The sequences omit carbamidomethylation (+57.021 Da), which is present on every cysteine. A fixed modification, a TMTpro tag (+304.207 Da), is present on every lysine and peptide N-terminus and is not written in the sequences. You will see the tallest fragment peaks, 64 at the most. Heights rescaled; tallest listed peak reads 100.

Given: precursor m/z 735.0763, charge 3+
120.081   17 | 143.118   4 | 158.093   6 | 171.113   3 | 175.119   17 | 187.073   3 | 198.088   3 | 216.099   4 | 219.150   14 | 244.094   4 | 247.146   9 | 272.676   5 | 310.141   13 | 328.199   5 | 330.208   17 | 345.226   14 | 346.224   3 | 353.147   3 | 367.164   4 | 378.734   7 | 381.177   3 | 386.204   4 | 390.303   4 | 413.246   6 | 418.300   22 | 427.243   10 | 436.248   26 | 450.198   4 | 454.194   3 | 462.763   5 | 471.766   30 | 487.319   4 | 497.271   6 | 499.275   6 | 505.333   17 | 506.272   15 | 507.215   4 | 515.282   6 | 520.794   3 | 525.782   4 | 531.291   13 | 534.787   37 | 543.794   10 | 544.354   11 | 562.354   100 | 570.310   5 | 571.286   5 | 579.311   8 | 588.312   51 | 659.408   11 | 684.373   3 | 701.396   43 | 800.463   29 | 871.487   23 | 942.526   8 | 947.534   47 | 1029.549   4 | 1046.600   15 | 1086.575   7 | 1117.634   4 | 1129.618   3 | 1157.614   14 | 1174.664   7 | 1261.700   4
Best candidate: LSGPPDASGAVFVLGGEGLR [very strong, 99%]
Modified residues: only the fixed ones
Elemental formula: C92[13C]7H160N24[15N]2O30
Precursor mass error: +4.6 ppm
Intensity explained: 70%
Source protein: Chronophin (Pdxp, P60487)
Taxon: Mus musculus
Stretches of unproven order: P5-D6, G16-E17, G18-L19
Assigned peaks:
Imm-F: 120.081
internal AV-CO: 143.118
y1-NH3: 158.093
internal AV: 171.113
y1: 175.119
internal DA: 187.073
internal ASG-H2O: 198.088
internal ASG: 216.099
internal VF-CO: 219.150
internal GGE: 244.094
internal VF: 247.146
internal PPD: 310.141
y3-NH3: 328.199
y3: 345.226
internal GPPD: 367.164
internal PPDA: 381.177
a1: 390.303
b1: 418.300
b2-H2O: 487.319
b2: 505.333
y5: 531.291
b3: 562.354
y6-NH3: 571.286
y6: 588.312
b4: 659.408
y7-NH3: 684.373
y7: 701.396
y8: 800.463
b6: 871.487
b7: 942.526
y9: 947.534
b8: 1029.549
y10: 1046.600
b9: 1086.575
y11: 1117.634
a10: 1129.618
b10: 1157.614
y12: 1174.664
y13: 1261.700

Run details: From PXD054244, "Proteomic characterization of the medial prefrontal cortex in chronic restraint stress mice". Taxon: Mus musculus. The sample: material: medial prefrontal cortex. Digestion enzyme: trypsin. Spectrometer: Orbitrap Fusion Lumos.